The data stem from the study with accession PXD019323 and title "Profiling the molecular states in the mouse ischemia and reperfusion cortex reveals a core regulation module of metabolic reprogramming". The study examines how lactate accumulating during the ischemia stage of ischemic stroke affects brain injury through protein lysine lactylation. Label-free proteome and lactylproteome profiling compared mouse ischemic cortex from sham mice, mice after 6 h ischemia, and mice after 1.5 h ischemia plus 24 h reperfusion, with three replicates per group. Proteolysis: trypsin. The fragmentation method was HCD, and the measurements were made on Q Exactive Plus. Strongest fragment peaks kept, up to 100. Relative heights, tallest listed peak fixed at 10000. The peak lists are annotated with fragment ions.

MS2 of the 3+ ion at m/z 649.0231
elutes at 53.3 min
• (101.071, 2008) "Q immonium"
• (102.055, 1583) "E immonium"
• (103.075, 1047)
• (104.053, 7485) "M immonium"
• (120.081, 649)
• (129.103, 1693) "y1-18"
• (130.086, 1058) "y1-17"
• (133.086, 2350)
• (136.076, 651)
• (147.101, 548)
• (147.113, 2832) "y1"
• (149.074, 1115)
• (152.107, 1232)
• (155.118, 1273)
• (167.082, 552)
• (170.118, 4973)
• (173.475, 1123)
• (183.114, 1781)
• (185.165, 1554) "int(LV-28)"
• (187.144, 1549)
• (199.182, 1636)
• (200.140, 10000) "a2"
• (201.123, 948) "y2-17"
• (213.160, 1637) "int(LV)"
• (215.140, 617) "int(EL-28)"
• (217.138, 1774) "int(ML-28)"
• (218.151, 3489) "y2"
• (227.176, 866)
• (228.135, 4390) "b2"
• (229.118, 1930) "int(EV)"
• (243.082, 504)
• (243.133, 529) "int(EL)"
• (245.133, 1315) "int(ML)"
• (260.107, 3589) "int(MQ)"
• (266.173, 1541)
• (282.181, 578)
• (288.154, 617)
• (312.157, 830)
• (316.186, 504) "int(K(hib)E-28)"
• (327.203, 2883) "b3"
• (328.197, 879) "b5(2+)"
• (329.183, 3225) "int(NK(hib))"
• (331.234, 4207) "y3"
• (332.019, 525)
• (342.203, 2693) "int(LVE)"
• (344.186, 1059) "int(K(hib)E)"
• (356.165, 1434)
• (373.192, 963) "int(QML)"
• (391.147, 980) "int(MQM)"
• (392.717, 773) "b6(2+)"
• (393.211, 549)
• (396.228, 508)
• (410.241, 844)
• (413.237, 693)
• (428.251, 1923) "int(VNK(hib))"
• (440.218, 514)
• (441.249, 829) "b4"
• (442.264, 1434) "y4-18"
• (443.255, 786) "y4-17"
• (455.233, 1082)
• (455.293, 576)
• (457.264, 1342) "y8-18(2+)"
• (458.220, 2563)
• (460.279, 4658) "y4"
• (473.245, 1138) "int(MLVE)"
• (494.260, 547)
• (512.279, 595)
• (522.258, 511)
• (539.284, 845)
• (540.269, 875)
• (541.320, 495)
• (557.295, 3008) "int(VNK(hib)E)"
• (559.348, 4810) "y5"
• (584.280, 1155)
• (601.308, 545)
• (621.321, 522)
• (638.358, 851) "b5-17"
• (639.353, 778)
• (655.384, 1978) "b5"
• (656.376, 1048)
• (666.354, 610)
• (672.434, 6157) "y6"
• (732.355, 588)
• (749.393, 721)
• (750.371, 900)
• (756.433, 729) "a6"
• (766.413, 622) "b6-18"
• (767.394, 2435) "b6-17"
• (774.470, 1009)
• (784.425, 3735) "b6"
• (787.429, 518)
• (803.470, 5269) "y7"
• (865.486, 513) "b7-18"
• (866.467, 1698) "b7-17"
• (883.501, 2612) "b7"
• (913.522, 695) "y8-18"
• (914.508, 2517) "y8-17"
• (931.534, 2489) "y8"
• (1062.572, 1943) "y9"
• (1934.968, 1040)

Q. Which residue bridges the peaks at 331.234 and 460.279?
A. Taking the difference yields 129.045, in agreement with glutamate (E), residue mass 129.043.

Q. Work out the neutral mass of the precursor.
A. Subtract 1.00728 from the m/z and multiply the result by 3: 1944.047 Da.

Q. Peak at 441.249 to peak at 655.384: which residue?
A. A difference of 214.135 is observed; it matches lysine (K) with hydroxyisobutyrylation, residue mass 214.132.

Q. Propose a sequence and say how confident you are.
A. NLVNK(hib)EVMQMLVELAK
Estimated confidence: good, 90%

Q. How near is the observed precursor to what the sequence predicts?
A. That is an error of +2.6 ppm, since the calculated m/z is 649.0214.

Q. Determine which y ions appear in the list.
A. y1, y2, y3, y4, y5, y6, y7, y8 and y9.

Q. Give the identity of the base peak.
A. The identity of the m/z 200.140 peak is a2: the first 2 residues (NL), charge 1+, minus CO.